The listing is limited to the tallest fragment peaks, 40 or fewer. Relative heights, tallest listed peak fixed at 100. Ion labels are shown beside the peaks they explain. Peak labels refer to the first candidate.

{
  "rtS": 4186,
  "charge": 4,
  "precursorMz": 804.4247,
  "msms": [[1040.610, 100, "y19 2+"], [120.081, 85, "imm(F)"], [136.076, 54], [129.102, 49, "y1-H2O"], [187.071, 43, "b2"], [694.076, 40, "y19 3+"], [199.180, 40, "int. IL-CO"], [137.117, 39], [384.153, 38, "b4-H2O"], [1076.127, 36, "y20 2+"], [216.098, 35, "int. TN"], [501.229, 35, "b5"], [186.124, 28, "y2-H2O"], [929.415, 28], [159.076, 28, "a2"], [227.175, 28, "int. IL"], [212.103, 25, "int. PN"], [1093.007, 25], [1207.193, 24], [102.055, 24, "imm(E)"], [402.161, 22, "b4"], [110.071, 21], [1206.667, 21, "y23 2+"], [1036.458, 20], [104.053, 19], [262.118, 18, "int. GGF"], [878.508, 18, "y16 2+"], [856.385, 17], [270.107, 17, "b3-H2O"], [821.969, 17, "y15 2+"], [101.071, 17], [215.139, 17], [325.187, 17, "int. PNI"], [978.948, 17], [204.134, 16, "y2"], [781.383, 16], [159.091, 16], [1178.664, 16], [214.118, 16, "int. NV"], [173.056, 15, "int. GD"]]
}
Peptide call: DATNVGDEGGFAPNILENKEGLELLKTAIGK as its M+1 isotope 90%
Chemical formula: C140H229N37O49
Theoretical neutral mass: 3212.6565 Da
Cleavages seen: 9 of 30
Protein match: Alpha-enolase (ENO1, P06733)
Order taken from the database: D1-A2, T3-N4, G6-E8, G9-F11, P13-I15, E17-I29, G30-K31

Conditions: organism=Homo sapiens. Proteolytic enzyme: trypsin. For these spectra the fragmentation method was HCD.